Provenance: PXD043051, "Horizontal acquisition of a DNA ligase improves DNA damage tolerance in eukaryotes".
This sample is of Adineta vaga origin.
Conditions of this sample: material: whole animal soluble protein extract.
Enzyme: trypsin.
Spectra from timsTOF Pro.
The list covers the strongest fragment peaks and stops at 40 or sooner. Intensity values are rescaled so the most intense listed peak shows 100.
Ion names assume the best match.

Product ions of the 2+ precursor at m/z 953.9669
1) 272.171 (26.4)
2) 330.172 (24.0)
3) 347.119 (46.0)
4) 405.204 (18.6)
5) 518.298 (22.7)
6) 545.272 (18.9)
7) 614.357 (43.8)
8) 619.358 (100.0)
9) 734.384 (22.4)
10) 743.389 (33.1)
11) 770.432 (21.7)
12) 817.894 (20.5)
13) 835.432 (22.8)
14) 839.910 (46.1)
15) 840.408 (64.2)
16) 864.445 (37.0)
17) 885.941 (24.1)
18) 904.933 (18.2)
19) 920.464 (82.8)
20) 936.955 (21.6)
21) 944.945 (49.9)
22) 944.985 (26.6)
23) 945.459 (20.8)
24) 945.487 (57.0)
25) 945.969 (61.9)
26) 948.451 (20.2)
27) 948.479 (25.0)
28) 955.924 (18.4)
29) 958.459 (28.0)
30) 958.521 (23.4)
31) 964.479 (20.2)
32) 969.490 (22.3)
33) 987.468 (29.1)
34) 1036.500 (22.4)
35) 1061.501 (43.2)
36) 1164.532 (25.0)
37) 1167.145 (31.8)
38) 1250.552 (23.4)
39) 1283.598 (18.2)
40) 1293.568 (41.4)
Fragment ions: {"619.358": "y5", "734.384": "y6 +D", "920.464": "y7 +W", "1164.532": "y9 +ED", "1293.568": "y10 +E", "839.910": "y14^2+", "614.357": "b6", "743.389": "b7 +E", "987.468": "b9 +ED", "944.945": "p-H2O^2+", "945.459": "p-NH3^2+", "840.408": "y14^2+ iso1"}
Matches:
1. VESGKLEEDWDFT[+27.9949]VPK - doubtful, 35%
Precursor neutral mass: 1905.919 Da